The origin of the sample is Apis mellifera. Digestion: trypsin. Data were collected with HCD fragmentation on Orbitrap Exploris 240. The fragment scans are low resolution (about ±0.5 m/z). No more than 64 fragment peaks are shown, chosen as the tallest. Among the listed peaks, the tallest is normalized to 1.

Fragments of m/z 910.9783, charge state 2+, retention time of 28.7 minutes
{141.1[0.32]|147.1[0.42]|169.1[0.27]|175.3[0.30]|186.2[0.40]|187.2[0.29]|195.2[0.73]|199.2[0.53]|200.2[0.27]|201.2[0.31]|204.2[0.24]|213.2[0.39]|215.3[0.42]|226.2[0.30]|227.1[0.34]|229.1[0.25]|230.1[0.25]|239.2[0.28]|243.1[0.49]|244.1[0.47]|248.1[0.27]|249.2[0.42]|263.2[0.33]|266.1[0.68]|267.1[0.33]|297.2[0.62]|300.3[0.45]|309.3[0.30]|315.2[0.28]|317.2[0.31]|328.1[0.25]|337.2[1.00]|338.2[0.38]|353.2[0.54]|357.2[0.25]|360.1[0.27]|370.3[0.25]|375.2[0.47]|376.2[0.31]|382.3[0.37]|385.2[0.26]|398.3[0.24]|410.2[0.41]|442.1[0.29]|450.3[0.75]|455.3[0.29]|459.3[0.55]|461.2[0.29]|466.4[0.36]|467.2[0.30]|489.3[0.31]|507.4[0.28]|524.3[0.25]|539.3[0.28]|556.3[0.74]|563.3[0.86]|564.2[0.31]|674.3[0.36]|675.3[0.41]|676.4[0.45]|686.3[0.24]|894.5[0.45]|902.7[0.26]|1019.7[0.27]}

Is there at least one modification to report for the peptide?
Negative.

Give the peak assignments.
{"147.1": "y1 +K", "204.2": "y2 +G", "459.3": "y5 +GPT", "674.3": "y8 +TGG", "686.3": "y14++", "195.2": "b2 +HG", "266.1": "b3 +A", "337.2": "b4 +A", "450.3": "b5 +L", "563.3": "b6 +L", "676.4": "b7 +I", "1019.7": "b10 +DEV", "385.2": "y4-NH3", "248.1": "b3-H2O", "564.2": "b6 isotope"}

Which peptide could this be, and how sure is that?
HGAALLIDEVQTGGGPTGK
Match confidence: 99%
Other contenders: none in contention

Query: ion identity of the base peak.
The peak at m/z 337.2 is the ion b4, which here means the first 4 residues (HGAA), charge 1+.